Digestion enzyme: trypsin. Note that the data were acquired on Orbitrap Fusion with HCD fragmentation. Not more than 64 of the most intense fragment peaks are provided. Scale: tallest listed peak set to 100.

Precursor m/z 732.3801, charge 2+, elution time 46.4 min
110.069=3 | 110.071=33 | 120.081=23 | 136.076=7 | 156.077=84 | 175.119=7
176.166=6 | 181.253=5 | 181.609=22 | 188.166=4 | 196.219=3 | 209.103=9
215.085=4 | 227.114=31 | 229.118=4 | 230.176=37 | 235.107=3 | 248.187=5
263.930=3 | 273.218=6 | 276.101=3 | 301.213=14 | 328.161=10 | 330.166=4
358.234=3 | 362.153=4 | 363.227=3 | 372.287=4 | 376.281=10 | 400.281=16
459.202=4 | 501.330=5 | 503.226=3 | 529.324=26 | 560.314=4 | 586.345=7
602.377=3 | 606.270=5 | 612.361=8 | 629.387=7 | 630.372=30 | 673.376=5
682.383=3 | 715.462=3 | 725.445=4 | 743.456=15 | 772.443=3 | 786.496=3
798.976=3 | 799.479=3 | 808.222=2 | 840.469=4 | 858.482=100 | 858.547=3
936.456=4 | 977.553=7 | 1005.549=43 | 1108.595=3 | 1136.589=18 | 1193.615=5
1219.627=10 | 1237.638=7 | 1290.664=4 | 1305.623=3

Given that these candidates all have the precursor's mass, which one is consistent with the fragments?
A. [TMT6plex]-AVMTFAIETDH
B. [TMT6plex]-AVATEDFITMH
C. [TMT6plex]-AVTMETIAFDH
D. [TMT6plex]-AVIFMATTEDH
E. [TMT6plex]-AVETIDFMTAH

Candidate E: [TMT6plex]-AVETIDFMTAH. Matched b and y ions by option: 2 for A, 2 for B, 3 for C, 2 for D and 13 for E.

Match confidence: 0.99
Marked peaks:
- 110.071: imm. H
- 120.081: imm. F
- 156.077: y1
- 209.103: y2-H2O
- 227.114: y2
- 229.118: internal VE
- 328.161: y3
- 330.166: internal VET
- 372.287: a2
- 400.281: b2
- 459.202: y4
- 501.330: a3
- 529.324: b3
- 602.377: a4
- 606.270: y5
- 612.361: b4-H2O
- 630.372: b4
- 715.462: a5
- 725.445: b5-H2O
- 743.456: b5
- 840.469: b6-H2O
- 858.482: b6
- 977.553: a7
- 1005.549: b7
- 1108.595: a8
- 1136.589: b8
- 1219.627: b9-H2O
- 1237.638: b9
- 1290.664: b10-H2O